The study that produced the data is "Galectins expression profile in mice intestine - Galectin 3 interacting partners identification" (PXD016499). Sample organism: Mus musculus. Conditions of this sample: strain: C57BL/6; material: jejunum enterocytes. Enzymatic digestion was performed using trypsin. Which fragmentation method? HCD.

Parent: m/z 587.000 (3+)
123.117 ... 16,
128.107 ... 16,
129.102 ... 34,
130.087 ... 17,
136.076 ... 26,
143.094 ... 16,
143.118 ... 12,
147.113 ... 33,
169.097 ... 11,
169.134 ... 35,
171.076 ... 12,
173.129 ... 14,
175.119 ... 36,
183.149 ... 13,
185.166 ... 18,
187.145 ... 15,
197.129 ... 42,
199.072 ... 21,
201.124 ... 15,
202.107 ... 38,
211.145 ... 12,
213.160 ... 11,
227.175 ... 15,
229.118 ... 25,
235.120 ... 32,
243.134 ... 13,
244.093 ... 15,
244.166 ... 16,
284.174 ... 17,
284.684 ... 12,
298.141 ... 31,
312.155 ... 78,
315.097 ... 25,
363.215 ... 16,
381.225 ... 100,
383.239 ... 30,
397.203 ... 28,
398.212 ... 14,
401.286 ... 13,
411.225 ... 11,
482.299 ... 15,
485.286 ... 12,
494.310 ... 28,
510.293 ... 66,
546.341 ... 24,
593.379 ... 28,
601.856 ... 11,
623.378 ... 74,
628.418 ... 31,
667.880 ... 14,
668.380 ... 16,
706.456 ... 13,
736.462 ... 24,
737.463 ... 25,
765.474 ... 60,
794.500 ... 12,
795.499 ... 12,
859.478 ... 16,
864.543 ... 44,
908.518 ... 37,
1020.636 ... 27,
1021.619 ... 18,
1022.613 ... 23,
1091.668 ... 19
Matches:
1. [Delta:H(2)C(2)]-LGDLNEAGVVHNLLIR, fairly confident
Modified residues: an acetaldehyde adduct on the N-terminus
Monoisotopic mass: 1757.9788 Da
Protein match: Unconventional myosin-VIIb (Myo7b, Q99MZ6)
Location: 73-88
Observed mass: 1757.978 Da
Order not fixed by the main ion series: L1-G2, N5-E6, G8-V9, N12-L13
Fragment ions:
  169.134 a2
  175.119 y1
  197.129 b2
  312.155 b3
  383.239 y6²⁺
  401.286 y3
  546.341 y10²⁺
  601.856 y11-H2O²⁺
  628.418 y5
  667.880 y12²⁺
  668.380 y12²⁺ iso1
  765.474 y6
  864.543 y7
  1020.636 y9
  1091.668 y10